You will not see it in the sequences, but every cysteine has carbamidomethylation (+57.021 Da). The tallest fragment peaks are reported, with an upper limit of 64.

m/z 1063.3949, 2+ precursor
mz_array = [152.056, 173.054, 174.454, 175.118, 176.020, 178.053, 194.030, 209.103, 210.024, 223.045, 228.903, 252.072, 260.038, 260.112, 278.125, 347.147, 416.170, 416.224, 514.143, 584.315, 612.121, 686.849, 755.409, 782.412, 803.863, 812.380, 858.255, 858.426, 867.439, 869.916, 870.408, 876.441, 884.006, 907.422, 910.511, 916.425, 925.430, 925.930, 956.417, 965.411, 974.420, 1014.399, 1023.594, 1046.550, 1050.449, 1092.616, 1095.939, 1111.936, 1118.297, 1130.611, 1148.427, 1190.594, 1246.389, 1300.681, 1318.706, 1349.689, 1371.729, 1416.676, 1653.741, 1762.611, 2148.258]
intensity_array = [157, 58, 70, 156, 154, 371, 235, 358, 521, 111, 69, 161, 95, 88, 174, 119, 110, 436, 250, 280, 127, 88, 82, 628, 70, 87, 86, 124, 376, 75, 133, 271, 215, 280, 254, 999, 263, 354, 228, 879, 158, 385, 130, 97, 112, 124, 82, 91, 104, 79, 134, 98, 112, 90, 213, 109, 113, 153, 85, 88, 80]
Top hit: HAS(ph)S(ph)S(ph)PES(ph)LKPTPAPGSR (confidence 99%)
Elemental formula: C76H128N24O39P4 | Calculated mass: 2124.7721 Da | Bonds covered: 9 of 17 | Measured neutral mass: 2124.775 Da | Order taken from the database: H1-A2, P6-E7, P11-T12, P13-A14, P15-S17
Fragment ions:
y1	175.118
b2	209.103
b3-H3PO4	278.125
y4	416.224
y6	584.315
b5-H3PO4	612.121
y8	782.412
y9	910.511
precursor-H3PO4++	1014.399
y10	1023.594
y11-H3PO4	1092.616
b9-H3PO4	1118.297
y11	1190.594
b10-H3PO4	1246.389
y13-H3PO4	1318.706
y13	1416.676

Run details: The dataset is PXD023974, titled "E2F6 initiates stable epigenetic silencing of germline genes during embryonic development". In terms of species, the sample is from Mus musculus. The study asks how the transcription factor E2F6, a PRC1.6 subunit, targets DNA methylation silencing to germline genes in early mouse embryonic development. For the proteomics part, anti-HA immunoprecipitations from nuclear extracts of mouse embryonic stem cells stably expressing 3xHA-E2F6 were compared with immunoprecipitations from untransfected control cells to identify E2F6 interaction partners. Experimental condition: strain: E14TG2a embryonic stem cells; material: nuclear extract; genotype: control (no tagged E2F6); treatment: anti-HA immunoprecipitation. Acquired on Q Exactive Plus.